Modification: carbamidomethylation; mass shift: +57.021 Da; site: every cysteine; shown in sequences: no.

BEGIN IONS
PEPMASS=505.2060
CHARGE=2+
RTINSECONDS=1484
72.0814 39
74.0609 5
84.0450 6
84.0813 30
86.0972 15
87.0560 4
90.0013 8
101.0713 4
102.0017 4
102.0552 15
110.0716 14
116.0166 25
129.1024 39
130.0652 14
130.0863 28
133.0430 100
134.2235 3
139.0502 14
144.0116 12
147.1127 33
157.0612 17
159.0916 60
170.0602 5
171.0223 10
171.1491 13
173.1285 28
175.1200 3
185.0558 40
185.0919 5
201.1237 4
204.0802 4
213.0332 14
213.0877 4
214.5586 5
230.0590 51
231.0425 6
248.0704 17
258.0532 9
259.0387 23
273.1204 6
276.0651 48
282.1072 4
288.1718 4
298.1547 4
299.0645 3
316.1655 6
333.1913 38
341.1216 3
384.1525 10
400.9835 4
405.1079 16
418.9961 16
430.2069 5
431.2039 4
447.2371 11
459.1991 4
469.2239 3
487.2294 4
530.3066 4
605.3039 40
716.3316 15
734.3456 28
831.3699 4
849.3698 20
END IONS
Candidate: CDETGNWK
Reliability: 0.99
Other candidates: none
Cleavages seen: 6 of 7
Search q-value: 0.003
Species: Dreissena polymorpha
Order not shown by the fragments: T4-G5
Peak identities: 133.0430 a1, 159.0916 Imm-W, 276.0651 b2, 605.3039 y5, 129.1024 y1-H2O, 333.1913 y2, 147.1127 y1, 84.0813 Imm-K-NH3, 734.3456 y6, 130.0863 y1-NH3, 849.3698 y7, 248.0704 a2, 405.1079 b3, 716.3316 y6-H2O, 102.0552 Imm-E, 447.2371 y3, 258.0532 b2-H2O, 273.1204 int(TGN), 84.0450 Imm-E-H2O, 316.1655 y2-NH3, 74.0609 Imm-T, 430.2069 y3-NH3, 831.3699 y7-H2O, 87.0560 Imm-N, 487.2294 y4-NH3, 459.1991 int(TGNW)

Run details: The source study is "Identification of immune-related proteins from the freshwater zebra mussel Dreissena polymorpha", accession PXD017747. Taxon: Dreissena polymorpha. Protease for the digest: trypsin. Source instrument: Q Exactive HF.